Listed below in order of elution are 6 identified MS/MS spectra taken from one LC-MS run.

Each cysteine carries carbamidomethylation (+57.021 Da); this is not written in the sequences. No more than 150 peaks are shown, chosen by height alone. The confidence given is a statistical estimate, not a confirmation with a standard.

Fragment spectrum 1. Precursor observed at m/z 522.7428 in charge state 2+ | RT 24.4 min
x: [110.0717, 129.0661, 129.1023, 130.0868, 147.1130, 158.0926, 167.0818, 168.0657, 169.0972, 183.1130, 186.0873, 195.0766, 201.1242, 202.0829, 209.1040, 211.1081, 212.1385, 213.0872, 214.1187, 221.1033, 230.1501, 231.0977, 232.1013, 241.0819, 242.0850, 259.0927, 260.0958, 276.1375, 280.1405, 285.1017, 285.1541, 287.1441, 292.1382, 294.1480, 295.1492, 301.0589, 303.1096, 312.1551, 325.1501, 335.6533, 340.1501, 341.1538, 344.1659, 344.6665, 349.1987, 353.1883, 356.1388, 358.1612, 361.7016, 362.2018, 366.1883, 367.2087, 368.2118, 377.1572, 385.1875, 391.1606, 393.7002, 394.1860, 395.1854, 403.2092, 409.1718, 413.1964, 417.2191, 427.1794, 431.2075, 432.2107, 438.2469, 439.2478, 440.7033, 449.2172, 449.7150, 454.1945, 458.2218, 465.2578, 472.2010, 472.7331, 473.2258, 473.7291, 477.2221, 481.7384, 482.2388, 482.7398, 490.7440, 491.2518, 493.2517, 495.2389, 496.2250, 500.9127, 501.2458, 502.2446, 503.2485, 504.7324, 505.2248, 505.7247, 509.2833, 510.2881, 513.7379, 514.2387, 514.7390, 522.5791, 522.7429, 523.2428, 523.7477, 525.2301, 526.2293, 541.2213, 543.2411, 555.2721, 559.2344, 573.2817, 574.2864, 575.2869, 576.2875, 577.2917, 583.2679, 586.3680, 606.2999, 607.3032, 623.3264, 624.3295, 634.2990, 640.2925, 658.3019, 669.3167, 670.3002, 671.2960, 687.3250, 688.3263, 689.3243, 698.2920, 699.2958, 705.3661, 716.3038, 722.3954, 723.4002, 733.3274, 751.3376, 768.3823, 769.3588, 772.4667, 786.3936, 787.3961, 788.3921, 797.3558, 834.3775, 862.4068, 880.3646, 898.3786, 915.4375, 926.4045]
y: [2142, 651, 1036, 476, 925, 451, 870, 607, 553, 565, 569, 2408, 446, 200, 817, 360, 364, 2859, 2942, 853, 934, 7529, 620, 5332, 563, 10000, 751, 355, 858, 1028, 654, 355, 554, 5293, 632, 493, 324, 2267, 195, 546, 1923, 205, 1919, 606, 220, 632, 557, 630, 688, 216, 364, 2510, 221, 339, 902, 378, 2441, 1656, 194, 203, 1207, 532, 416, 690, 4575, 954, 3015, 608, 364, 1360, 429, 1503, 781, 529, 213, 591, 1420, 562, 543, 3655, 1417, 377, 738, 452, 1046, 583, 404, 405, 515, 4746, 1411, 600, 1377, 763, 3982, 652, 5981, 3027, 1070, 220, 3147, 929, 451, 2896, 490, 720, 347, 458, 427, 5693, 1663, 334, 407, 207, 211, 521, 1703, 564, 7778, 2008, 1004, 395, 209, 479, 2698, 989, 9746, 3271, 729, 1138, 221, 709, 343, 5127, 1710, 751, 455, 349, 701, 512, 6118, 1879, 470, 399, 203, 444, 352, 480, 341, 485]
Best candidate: EEVNAAHM[Oxidation]K
Est. probability: 99%
Residues the ladder does not order: none
Annotated peaks:
110.0717 imm H
129.1023 y1-H2O
130.0868 y1-NH3
147.1130 y1
158.0926 NA-CO internal
186.0873 NA internal
209.1040 AH internal
214.1187 VN internal
230.1501 y2-CH4SO
231.0977 a2
232.1013 a2 isotope
241.0819 b2-H2O
242.0850 b2-H2O isotope
259.0927 b2
260.0958 b2 isotope
276.1375 y2-H2O
280.1405 AAH internal
285.1017 HM[Oxidation] internal
285.1541 VNA internal
287.1441 y5 2+
294.1480 y2
295.1492 y2 isotope
335.6533 y6-NH3 2+
340.1501 b3-H2O
341.1538 b3-H2O isotope
344.1659 y6 2+
344.6665 y6 2+ isotope
356.1388 AHM[Oxidation] internal
358.1612 b3
361.7016 y7-CH4SO 2+
362.2018 y7-CH4SO 2+ isotope
367.2087 y3-CH4SO
368.2118 y3-CH4SO isotope
385.1875 y7-NH3 2+
393.7002 y7 2+
394.1860 NAAH internal
395.1854 NAAH internal isotope
413.1964 y3-H2O
427.1794 AAHM[Oxidation] internal
431.2075 y3
432.2107 y3 isotope
438.2469 y4-CH4SO
439.2478 y4-CH4SO isotope
449.2172 y8-H2O 2+
449.7150 y8-H2O 2+ isotope
454.1945 b4-H2O
458.2218 y8 2+
472.2010 b4
490.7440 precursor-CH4SO 2+
502.2446 y4
503.2485 y4 isotope
509.2833 y5-CH4SO
510.2881 y5-CH4SO isotope
513.7379 precursor-H2O 2+
514.2387 precursor-H2O 2+ isotope
514.7390 precursor-H2O 2+ 2nd isotope
522.7429 precursor 2+
523.2428 precursor 2+ isotope
523.7477 precursor 2+ 2nd isotope
525.2301 b5-H2O
526.2293 b5-H2O isotope
543.2411 b5
573.2817 y5
574.2864 y5 isotope
575.2869 y5 2nd isotope
623.3264 y6-CH4SO
624.3295 y6-CH4SO isotope
670.3002 y6-NH3
687.3250 y6
688.3263 y6 isotope
689.3243 y6 2nd isotope
722.3954 y7-CH4SO
723.4002 y7-CH4SO isotope
733.3274 b7-H2O
751.3376 b7
786.3936 y7
787.3961 y7 isotope
834.3775 b8-CH4SO
880.3646 b8-H2O
898.3786 b8
915.4375 y8

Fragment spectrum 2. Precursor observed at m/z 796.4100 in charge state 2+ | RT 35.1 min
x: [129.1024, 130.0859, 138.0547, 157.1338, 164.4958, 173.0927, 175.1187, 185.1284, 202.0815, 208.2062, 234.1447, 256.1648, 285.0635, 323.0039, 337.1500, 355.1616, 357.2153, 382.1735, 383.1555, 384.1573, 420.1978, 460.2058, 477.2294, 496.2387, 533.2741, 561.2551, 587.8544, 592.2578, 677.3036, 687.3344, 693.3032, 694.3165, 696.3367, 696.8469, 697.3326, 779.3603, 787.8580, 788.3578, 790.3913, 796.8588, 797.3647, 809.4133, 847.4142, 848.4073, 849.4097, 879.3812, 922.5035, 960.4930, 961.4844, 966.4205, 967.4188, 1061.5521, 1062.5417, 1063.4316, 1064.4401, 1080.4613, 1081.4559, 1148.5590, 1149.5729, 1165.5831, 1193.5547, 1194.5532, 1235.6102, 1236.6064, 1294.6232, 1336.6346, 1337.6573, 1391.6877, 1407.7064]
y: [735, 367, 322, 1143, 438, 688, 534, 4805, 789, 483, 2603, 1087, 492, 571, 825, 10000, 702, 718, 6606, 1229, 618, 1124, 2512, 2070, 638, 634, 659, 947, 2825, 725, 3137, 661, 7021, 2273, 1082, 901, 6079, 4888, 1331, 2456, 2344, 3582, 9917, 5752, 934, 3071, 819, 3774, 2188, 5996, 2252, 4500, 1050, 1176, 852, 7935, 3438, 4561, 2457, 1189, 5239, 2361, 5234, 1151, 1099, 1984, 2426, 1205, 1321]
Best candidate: LAATSSTLGLQENMR
Est. probability: 99%
Residues the ladder does not order: L1-A2, Q11-E12, N13-M14
Annotated peaks:
157.1338 a2
175.1187 y1
185.1284 b2
256.1648 b3
357.2153 b4
420.1978 y3
677.3036 y5
790.3913 y6
847.4142 y7
960.4930 y8
1061.5521 y9
1148.5590 y10
1235.6102 y11
1236.6064 y11 isotope
1336.6346 y12
1407.7064 y13

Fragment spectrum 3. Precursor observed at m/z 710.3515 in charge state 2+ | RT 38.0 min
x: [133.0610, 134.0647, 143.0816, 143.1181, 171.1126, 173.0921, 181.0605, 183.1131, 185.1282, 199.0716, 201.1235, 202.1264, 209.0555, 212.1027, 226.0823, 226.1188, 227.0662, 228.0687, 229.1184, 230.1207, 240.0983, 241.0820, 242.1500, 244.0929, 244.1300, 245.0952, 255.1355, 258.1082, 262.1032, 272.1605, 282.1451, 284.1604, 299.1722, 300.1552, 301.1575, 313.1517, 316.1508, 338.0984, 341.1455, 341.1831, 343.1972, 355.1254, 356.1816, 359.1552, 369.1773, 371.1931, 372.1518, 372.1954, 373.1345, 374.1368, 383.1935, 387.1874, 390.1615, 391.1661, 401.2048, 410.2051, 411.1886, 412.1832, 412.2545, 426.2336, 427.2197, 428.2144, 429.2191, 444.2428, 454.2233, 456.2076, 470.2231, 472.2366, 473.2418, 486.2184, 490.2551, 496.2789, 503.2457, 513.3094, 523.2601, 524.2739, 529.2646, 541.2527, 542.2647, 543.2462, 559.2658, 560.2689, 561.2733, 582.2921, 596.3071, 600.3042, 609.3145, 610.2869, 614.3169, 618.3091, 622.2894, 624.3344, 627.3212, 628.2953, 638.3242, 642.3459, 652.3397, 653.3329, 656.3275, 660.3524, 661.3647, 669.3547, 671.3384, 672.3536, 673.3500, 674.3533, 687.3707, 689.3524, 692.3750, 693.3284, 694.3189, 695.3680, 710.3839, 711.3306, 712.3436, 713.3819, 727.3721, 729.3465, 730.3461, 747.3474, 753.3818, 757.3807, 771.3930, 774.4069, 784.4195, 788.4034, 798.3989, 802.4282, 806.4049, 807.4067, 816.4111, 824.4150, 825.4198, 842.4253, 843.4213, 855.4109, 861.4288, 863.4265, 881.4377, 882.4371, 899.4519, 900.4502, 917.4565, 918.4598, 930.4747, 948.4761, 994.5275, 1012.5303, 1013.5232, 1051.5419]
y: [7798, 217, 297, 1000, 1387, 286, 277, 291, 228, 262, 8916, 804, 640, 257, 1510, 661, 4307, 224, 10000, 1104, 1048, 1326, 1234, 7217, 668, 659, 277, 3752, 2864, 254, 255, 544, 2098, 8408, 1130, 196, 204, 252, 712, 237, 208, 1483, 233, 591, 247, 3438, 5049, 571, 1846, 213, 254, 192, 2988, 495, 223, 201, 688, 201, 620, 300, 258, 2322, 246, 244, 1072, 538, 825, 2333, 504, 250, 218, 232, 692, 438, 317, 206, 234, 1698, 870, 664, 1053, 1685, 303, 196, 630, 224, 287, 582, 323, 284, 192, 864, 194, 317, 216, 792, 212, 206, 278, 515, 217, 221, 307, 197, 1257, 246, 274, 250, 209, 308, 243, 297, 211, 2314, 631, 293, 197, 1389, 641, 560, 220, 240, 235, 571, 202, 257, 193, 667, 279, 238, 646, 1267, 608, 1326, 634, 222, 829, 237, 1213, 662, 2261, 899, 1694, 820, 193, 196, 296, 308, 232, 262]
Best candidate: DLAATSSTLGLQEN
Est. probability: 99%
Residues the ladder does not order: D1-L2
Annotated peaks:
133.0610 y1
134.0647 y1 isotope
143.0816 AA internal
143.1181 LG-CO internal
171.1126 LG internal
173.0921 AT internal
185.1282 LA internal
201.1235 a2
202.1264 a2 isotope
226.1188 AAT-H2O internal
229.1184 b2
230.1207 b2 isotope
240.0983 QE-H2O internal
242.1500 LQ internal
244.0929 y2-H2O
244.1300 AAT internal
245.0952 y2-H2O isotope
258.1082 QE internal
262.1032 y2
272.1605 a3
282.1451 b3-H2O
299.1722 GLQ internal
300.1552 b3
301.1575 b3 isotope
343.1972 a4
371.1931 b4
372.1518 y3-H2O
372.1954 b4 isotope
373.1345 y3-NH3
374.1368 y3-NH3 isotope
390.1615 y3
391.1661 y3 isotope
412.2545 LGLQ internal
428.2144 GLQE internal
429.2191 GLQE internal isotope
444.2428 a5
454.2233 b5-H2O
472.2366 b5
473.2418 b5 isotope
486.2184 y4-NH3
503.2457 y4
542.2647 y5-H2O
543.2462 y5-NH3
559.2658 b6
560.2689 y5
561.2733 y5 isotope
628.2953 b7-H2O
656.3275 y6-NH3
673.3500 y6
674.3533 y6 isotope
729.3465 b8-H2O
730.3461 b8-H2O isotope
747.3474 b8
757.3807 y7-NH3
774.4069 y7
842.4253 b9-H2O
843.4213 b9-H2O isotope
861.4288 y8
899.4519 b10-H2O
900.4502 b10-H2O isotope
917.4565 b10
918.4598 b10 isotope
1012.5303 b11-H2O

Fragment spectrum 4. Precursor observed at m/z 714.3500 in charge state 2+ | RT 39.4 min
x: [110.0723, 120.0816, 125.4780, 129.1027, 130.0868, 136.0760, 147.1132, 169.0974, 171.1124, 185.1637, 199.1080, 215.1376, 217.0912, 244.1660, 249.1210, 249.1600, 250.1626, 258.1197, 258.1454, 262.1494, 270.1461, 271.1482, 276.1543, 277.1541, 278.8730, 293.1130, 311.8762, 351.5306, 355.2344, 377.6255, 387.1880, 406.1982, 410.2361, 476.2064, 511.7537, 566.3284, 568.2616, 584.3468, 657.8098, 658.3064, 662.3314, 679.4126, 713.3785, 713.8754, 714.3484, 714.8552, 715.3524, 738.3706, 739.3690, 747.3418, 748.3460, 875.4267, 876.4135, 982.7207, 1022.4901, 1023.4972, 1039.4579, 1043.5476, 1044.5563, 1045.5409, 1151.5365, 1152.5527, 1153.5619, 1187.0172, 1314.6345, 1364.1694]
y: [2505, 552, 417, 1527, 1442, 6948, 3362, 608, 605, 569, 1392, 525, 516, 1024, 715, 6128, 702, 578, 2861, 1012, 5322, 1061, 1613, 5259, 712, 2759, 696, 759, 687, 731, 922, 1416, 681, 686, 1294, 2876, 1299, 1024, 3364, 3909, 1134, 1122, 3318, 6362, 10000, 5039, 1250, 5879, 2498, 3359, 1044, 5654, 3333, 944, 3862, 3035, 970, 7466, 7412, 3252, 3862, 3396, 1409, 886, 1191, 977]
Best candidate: IYEFHGLYEEK
Est. probability: 99%
Residues the ladder does not order: Y8-E9
Annotated peaks:
110.0723 imm H
120.0816 imm F
129.1027 y1-H2O
130.0868 y1-NH3
136.0760 imm Y
147.1132 y1
171.1124 GL internal
249.1600 a2
250.1626 a2 isotope
258.1454 y2-H2O
276.1543 y2
277.1541 b2
293.1130 YE internal
387.1880 y3-H2O
406.1982 b3
511.7537 y8 2+
568.2616 y4
657.8098 y10 2+
658.3064 y10 2+ isotope
714.3484 precursor 2+
714.8552 precursor 2+ isotope
715.3524 precursor 2+ 2nd isotope
738.3706 y6
739.3690 y6 isotope
747.3418 b6
748.3460 b6 isotope
875.4267 y7
1022.4901 y8
1023.4972 y8 isotope
1151.5365 y9

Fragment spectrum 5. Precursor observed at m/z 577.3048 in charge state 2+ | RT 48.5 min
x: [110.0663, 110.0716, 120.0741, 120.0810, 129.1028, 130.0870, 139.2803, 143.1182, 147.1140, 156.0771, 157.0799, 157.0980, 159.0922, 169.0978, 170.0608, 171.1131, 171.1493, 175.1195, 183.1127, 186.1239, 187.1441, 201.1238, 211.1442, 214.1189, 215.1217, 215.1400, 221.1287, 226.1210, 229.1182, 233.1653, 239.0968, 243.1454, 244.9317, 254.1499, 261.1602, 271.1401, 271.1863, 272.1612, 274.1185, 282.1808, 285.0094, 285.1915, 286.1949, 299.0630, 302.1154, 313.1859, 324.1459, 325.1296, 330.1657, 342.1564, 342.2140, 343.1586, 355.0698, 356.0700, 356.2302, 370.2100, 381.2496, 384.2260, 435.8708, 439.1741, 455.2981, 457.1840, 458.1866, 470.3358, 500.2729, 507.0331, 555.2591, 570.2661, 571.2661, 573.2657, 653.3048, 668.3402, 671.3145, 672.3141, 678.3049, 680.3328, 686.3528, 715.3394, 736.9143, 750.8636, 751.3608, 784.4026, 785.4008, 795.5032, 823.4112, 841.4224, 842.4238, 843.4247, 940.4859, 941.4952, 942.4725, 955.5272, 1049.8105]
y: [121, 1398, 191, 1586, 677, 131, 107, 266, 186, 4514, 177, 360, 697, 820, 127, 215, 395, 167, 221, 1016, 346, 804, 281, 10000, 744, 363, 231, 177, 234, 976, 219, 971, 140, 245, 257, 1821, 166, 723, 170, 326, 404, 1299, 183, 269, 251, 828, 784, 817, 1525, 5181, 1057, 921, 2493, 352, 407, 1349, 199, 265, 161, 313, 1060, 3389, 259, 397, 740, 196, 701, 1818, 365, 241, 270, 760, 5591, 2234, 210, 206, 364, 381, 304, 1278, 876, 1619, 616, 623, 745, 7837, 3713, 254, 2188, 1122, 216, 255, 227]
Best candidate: GGVVGITIDWH
Est. probability: 99%
Residues the ladder does not order: G1-V3
Annotated peaks:
110.0716 imm H
129.1028 GV-CO internal
143.1182 GI-CO internal
156.0771 y1
157.0799 y1 isotope
157.0980 GV internal
159.0922 imm W
171.1131 GI internal
186.1239 a3
187.1441 IT-CO internal
201.1238 ID-CO internal
214.1189 b3
215.1217 b3 isotope
215.1400 IT internal
229.1182 ID internal
254.1499 GIT-H2O internal
272.1612 GIT internal
274.1185 DW-CO internal
285.1915 a4
286.1949 a4 isotope
302.1154 DW internal
313.1859 b4
324.1459 y2-H2O
330.1657 TID internal
342.1564 y2
342.2140 a5
343.1586 y2 isotope
370.2100 b5
439.1741 y3-H2O
457.1840 y3
458.1866 y3 isotope
570.2661 y4
571.2661 y4 isotope
653.3048 y5-H2O
671.3145 y5
672.3141 y5 isotope
784.4026 y6
785.4008 y6 isotope
823.4112 y7-H2O
841.4224 y7
842.4238 y7 isotope
843.4247 y7 2nd isotope
940.4859 y8
941.4952 y8 isotope

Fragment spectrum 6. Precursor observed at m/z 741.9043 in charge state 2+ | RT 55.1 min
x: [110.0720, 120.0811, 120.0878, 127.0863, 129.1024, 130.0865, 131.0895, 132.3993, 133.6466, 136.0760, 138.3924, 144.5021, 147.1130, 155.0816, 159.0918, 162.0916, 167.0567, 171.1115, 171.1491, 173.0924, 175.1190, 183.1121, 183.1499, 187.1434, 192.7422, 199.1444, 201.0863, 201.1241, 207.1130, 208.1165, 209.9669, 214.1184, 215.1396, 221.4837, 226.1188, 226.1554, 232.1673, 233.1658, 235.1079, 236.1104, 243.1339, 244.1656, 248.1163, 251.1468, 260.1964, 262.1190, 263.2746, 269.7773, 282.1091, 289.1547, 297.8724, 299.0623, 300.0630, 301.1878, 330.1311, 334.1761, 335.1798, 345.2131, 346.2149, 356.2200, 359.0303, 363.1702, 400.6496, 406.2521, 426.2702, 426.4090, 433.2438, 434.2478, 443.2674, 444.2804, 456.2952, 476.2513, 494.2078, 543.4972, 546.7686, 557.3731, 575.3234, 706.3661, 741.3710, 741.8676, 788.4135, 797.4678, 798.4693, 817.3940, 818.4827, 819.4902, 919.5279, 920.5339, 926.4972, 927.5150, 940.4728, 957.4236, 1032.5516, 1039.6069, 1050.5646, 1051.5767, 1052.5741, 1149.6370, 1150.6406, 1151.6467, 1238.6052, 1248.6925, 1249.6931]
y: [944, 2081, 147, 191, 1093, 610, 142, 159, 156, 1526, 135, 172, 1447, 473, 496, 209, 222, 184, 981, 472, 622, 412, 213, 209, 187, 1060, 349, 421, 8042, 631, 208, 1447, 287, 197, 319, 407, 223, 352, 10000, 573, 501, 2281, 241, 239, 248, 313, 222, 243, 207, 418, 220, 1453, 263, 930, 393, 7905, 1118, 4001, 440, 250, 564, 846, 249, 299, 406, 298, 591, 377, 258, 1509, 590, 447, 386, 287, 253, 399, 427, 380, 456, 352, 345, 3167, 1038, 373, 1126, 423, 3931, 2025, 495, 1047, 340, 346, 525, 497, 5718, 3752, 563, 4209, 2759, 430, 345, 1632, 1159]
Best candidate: SFVVMTNFIVTPK
Est. probability: 99%
Residues the ladder does not order: S1-F2, N7-F8
Annotated peaks:
120.0811 imm F
129.1024 y1-H2O
130.0865 y1-NH3
131.0895 y1-NH3 isotope
147.1130 y1
171.1491 VV-CO internal
183.1121 VT-H2O internal
199.1444 VV internal
201.1241 VT internal
207.1130 a2
208.1165 a2 isotope
226.1554 y2-H2O
235.1079 b2
236.1104 b2 isotope
244.1656 y2
262.1190 NF internal
334.1761 b3
335.1798 b3 isotope
345.2131 y3
346.2149 FVV internal
426.2702 y4-H2O
433.2438 b4
444.2804 y4
476.2513 TNFI internal
494.2078 MTNF internal
557.3731 y5
575.3234 y10 2+
818.4827 y7
819.4902 y7 isotope
919.5279 y8
920.5339 y8 isotope
1032.5516 y9-H2O
1050.5646 y9
1051.5767 y9 isotope
1052.5741 y9 2nd isotope
1149.6370 y10
1150.6406 y10 isotope
1151.6467 y10 2nd isotope
1248.6925 y11
1249.6931 y11 isotope

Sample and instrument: The sample analysed here came from Homo sapiens. Fragmentation by HCD.